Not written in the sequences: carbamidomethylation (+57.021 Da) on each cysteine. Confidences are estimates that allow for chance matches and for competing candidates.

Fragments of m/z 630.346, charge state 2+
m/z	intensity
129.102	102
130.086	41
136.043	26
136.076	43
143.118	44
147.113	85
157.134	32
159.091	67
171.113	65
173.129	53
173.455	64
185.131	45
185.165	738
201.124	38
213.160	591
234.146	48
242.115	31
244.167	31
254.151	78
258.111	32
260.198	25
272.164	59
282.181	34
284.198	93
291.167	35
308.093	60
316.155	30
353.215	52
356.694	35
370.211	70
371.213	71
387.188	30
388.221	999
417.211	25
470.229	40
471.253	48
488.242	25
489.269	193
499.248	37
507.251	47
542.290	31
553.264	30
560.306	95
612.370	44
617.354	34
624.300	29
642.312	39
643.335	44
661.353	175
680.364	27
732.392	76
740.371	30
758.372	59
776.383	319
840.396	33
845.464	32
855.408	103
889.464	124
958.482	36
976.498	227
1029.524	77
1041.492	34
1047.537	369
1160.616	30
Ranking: {"VLASLDTATPGSK": 0.99}
PTMs: none
Calculated mass: 1258.6769 Da
Intensity explained: 76%
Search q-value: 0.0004
From protein: Uncharacterized protein (HMPREF0397_1289, D5RDK4)
Position in protein: 103-115
Residues whose order the peaks leave open: none
Explained peaks:
129.102	102	y(1)-H2O
130.086	41	y(1)-NH3
136.043	26	?
136.076	43	?
143.118	44	?
147.113	85	y(1)
157.134	32	int LA-CO
159.091	67	?
171.113	65	?
173.129	53	int SL-CO
173.455	64	?
185.131	45	int LA
185.165	738	a(2)
201.124	38	int SL
213.160	591	b(2)
234.146	48	y(2)
242.115	31	int PGS
244.167	31	?
254.151	78	?
258.111	32	?
260.198	25	?
272.164	59	?
282.181	34	?
284.198	93	b(3)
291.167	35	y(3)
308.093	60	?
316.155	30	?
353.215	52	?
356.694	35	?
370.211	70	y(4)-H2O
371.213	71	?
387.188	30	int ASLD
388.221	999	y(4)
417.211	25	?
470.229	40	?
471.253	48	y(5)-H2O
488.242	25	?
489.269	193	y(5)
499.248	37	?
507.251	47	?
542.290	31	y(6)-H2O
553.264	30	?
560.306	95	y(6)
612.370	44	?
617.354	34	?
624.300	29	?
642.312	39	?
643.335	44	?
661.353	175	y(7)
680.364	27	?
732.392	76	?
740.371	30	?
758.372	59	y(8)-H2O
776.383	319	y(8)
840.396	33	?
845.464	32	?
855.408	103	?
889.464	124	y(9)
958.482	36	y(10)-H2O
976.498	227	y(10)
1029.524	77	y(11)-H2O
1041.492	34	?
1047.537	369	y(11)
1160.616	30	y(12)

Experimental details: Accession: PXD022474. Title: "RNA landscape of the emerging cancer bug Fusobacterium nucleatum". Source organism: Fusobacterium nucleatum subsp. nucleatum ATCC 23726. Proteins alkylated, acetone precipitated and trypsin digested; peptides desalted and analysed by nano LC-MS/MS on an Orbitrap Fusion with PicoView ion source. The sample: strain: ATCC 23726. Proteolysis was carried out with trypsin. Instrument used: Orbitrap Fusion. Fragmentation used: HCD.